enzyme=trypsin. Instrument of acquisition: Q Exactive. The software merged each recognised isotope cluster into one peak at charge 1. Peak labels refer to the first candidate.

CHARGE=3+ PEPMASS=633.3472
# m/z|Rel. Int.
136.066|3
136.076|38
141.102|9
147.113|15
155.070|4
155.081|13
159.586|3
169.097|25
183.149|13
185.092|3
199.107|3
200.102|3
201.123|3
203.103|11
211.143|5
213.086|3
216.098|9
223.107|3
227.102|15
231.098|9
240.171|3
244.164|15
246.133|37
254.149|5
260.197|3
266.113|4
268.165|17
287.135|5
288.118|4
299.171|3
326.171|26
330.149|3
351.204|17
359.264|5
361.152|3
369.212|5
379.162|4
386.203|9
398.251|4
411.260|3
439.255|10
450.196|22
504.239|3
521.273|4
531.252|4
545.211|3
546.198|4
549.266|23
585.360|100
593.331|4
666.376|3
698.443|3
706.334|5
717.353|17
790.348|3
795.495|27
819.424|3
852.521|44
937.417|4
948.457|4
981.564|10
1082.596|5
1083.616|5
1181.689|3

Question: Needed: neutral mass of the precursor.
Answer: The value is 1897.020 Da, the product of (m/z − 1.00728) and 3.

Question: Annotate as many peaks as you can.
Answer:
136.076 → imm. Y
141.102 → int(PA-CO)
147.113 → y1
155.081 → int(GP)
169.097 → int(PA)
183.149 → int(PI-CO)
199.107 → int(PE-CO)
200.102 → int(QA)
201.123 → int(VT)
203.103 → int(TE-CO)
211.143 → int(PI)
213.086 → int(TE-H2O)
216.098 → int(SQ)
223.107 → a2
227.102 → int(PE)
231.098 → int(TE)
260.197 → y2
268.165 → int(AVP)
287.135 → int(SQA)
288.118 → int(TEG)
299.171 → int(QAV)
326.171 → int(PEV)
359.264 → y3
361.152 → b3-H2O
369.212 → int(PAVT)
379.162 → b3
386.203 → int(SQAV)
398.251 → y7 2+
439.255 → int(IPEV)
450.196 → b4
521.273 → a5
531.252 → b5-H2O
549.266 → b5
585.360 → y5
666.376 → y13-H2O 2+
698.443 → y6
717.353 → b7
795.495 → y7
852.521 → y8
981.564 → y9
1082.596 → y10
1181.689 → y11

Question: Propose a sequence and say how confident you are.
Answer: YSQAVPAVTEGPIPEVLK, 99%

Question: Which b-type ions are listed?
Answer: b3, b4, b5 and b7.

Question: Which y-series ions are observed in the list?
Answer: y1, y2, y3, y5, y6, y7, y8, y9, y10 and y11.

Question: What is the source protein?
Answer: Cathepsin D (CTSD, P07339), residues 55 to 72.

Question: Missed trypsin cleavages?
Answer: Missed cleavages: none.